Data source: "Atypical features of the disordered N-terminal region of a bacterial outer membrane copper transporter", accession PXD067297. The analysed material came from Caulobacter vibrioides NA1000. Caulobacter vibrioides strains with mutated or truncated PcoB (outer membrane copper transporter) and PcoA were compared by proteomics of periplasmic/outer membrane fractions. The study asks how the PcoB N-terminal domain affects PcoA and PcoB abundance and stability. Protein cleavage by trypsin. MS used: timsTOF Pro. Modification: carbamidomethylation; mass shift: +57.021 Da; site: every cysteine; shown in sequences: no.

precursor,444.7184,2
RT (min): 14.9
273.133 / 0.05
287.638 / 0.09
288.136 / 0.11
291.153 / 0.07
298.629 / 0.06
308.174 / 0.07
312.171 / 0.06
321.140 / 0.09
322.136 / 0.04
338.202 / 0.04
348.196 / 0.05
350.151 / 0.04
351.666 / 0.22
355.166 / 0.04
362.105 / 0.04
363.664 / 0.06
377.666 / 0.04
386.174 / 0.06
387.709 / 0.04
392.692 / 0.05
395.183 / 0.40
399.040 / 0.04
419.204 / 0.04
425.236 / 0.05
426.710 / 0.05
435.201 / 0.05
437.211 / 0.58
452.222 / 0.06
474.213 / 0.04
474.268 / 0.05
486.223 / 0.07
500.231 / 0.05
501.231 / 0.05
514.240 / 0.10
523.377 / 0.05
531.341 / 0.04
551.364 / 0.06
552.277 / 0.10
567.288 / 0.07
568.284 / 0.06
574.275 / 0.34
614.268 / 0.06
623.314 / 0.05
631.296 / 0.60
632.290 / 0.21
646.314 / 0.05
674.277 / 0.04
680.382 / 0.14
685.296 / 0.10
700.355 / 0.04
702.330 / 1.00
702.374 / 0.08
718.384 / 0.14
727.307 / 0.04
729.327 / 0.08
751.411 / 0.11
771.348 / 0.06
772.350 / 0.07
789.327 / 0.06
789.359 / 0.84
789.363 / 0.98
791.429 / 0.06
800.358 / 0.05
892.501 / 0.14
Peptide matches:
1) VSAGHFN[Deamidated]R (prob. 90%)
Molecular formula: C38H57N13O12; Error: -3.1 ppm; Bonds covered: 5 of 7; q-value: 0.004; Taxon: Caulobacter vibrioides; Precursor neutral mass: 887.422 Da; Residues whose order the peaks leave open: F6-R8
Ion assignments:
ion	m/z
y3	437.211
y4	574.275
y4 2+	287.638
y5	631.296
y6	702.330
y6 2+	351.666
y7	789.363
y7 2+	395.183
b5	452.222
y3-H2O	419.204
y5-NH3	614.268
y6-NH3	685.296
y7-H2O	771.348
y7-NH3	772.350
y7-H2O 2+	386.174